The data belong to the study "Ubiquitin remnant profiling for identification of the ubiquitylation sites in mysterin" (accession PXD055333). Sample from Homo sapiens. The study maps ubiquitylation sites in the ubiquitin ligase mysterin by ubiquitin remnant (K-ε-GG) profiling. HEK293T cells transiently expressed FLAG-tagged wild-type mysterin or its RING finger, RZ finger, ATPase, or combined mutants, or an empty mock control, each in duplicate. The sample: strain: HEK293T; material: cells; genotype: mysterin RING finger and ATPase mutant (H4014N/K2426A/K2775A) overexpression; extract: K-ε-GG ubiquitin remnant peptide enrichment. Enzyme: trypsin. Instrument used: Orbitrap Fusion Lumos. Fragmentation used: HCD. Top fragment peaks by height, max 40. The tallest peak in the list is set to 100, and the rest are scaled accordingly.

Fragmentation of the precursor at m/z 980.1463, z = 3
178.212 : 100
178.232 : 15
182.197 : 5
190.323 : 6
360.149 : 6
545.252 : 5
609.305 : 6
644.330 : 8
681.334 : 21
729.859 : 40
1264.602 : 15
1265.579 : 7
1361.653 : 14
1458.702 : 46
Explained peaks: {"y(5)": 609.305, "y(11)": 1264.602, "y(12)": 1361.653, "y(12)(2+)": 681.334, "y(13)": 1458.702, "y(13)(2+)": 729.859, "internal-AC(cam)AK(gg)": 545.252}
Proposed peptide: AFTELFQVAC(cam)AK(gg)PPPLGLC(cam)DYPSSR
P(correct): 60%
Could also be: none close
Observed mass: 2937.417 Da